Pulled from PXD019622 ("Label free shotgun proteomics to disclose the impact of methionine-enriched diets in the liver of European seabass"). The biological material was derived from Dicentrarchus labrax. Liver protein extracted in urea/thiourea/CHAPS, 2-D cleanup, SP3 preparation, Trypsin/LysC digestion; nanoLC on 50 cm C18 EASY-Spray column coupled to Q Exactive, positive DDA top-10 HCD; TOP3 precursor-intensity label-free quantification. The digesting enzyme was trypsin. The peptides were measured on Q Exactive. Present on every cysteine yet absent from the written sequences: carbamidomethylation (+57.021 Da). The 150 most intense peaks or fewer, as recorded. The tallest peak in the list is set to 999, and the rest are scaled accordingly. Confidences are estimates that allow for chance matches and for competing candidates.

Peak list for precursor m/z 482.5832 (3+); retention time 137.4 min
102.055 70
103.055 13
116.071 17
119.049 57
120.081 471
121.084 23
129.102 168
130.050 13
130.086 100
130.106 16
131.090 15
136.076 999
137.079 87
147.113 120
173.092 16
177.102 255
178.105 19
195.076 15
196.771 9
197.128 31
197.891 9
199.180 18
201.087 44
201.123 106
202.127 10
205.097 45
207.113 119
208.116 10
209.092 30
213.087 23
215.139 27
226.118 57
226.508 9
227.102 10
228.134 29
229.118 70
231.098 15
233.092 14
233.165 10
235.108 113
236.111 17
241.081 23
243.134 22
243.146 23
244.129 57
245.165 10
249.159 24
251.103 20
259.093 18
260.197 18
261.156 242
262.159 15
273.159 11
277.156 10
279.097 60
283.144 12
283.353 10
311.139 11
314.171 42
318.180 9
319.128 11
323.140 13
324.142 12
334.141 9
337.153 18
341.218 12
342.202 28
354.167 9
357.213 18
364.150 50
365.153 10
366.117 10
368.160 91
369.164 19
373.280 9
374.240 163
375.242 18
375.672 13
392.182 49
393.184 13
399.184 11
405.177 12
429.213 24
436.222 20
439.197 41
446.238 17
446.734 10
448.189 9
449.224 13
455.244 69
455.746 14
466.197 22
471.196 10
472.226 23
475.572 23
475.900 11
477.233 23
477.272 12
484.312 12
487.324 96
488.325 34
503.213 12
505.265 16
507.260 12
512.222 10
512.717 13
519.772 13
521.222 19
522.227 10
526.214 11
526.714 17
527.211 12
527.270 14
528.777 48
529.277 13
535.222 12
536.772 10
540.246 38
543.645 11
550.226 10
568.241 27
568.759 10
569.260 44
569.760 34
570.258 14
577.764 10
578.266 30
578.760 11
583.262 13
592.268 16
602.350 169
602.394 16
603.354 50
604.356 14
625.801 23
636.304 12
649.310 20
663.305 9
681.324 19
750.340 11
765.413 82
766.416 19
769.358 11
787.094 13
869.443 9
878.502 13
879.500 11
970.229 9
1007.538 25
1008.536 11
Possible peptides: {"GFYAELYDIINK": "confident"}
Modifications: none; Chemical formula: C69H100N14O20; Theoretical neutral mass: 1444.7238 Da; Mass error: +2.7 ppm; Intensity explained: 77%; Bond coverage: 10 of 11; Organism: Dicentrarchus labrax; Observed mass: 1444.728 Da
Ions assigned: 136.08 is imm. Y; 120.08 is imm. F; 177.10 is a2; 261.16 is y2; 602.35 is y5; 129.10 is y1-H2O; 374.24 is y3; 147.11 is y1; 207.11 is int. YA-CO; 235.11 is int. YA; 201.12 is int. DI-CO; 130.09 is y1-NH3; 487.32 is y4; 368.16 is b3; 137.08 is imm. Y iso1; 765.41 is y6; 229.12 is int. DI; 102.06 is imm. E; 279.10 is int. YD; 244.13 is y2-NH3; 364.15 is int. YAE; 603.35 is y5 iso1; 392.18 is int. LYD; 205.10 is b2; 201.09 is int. AE; 314.17 is int. AEL; 439.20 is b4; 540.25 is a5; 488.33 is y4 iso1; 228.13 is int. IN; 342.20 is int. DII; 568.24 is b5; 215.14 is int. EL-CO; 1007.54 is y8; 249.16 is int. LY-CO; 477.23 is int. YAEL; 121.08 is imm. F iso1; 243.15 is y2-H2O; 243.13 is int. EL; 251.10 is int. YD-CO; 369.16 is b3 iso1; 766.42 is y6 iso1; 178.11 is a2 iso1; 681.32 is b6; 521.22 is int. ELYD; 357.21 is y3-NH3; 375.24 is y3 iso1; 236.11 is int. YA iso1; 173.09 is int. AE-CO; 505.27 is int. LYDI; 130.11 is y1-H2O iso1; 131.09 is y1-NH3 iso1; 262.16 is y2 iso1; 604.36 is y5 iso2; 878.50 is y7; 393.18 is int. LYD iso1; 341.22 is int. IIN; 283.14 is int. FY-CO; 1008.54 is y8 iso1; 879.50 is y7 iso1; 311.14 is int. FY; 522.23 is int. ELYD iso1; 550.23 is b5-H2O; 208.12 is int. YA-CO iso1; 277.16 is int. LY; 202.13 is int. DI-CO iso1; 365.15 is int. YAE iso1